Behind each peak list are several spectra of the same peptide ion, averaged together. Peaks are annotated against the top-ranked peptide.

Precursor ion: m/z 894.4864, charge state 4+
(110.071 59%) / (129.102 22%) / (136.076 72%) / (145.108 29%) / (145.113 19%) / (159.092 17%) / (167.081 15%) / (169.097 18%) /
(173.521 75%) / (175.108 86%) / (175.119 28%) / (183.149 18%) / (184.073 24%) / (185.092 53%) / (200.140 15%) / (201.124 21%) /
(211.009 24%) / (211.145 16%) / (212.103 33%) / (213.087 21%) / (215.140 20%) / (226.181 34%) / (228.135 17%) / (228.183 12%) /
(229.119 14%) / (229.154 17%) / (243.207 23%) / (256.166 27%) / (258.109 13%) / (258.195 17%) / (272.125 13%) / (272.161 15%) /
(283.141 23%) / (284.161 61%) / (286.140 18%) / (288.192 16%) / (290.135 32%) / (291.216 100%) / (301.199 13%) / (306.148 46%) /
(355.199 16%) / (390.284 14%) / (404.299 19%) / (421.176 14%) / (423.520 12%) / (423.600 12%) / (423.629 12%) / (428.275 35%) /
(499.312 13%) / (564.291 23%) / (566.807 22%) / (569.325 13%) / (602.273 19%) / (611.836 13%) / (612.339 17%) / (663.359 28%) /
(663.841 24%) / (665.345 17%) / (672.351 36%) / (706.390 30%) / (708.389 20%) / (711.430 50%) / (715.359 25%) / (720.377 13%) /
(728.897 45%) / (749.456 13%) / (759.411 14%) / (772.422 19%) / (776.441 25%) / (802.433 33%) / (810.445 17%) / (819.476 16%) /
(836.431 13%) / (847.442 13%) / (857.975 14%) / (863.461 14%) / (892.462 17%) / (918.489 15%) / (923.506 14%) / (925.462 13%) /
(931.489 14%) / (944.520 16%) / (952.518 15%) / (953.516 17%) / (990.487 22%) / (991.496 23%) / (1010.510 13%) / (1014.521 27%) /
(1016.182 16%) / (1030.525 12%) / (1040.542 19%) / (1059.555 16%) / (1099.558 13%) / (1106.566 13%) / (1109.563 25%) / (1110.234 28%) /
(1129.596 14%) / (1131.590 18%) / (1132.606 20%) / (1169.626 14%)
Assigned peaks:
imm(H): 110.071
imm(Y): 136.076
tag ion: 145.108
internal-PSV: 284.161
y1: 291.216
y2: 428.275
b7++: 566.807
b9-NH3++: 663.841
b9++: 672.351
y5: 711.430
b10-NH3++: 720.377
b10++: 728.897
b11++: 802.433
b7: 1132.606
y9: 1169.626
Suggested sequence: (+144.10)-K(+144.10)EVMQNNPNIFIYLINSVC(+57.02)ANIPSVHK(+144.10) 0.90
Modified residues: an iTRAQ 4-plex tag on the N-terminus, an iTRAQ 4-plex tag on K1, carbamidomethylation on C19 and an iTRAQ 4-plex tag on K27
Chemical formula: C152[13C]9H260N41[15N]3O43S2
Monoisotopic mass: 3573.9165 Da
Cleavages seen: 8 of 26

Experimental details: The biological material was derived from Plasmodium falciparum. Which fragmentation method? HCD.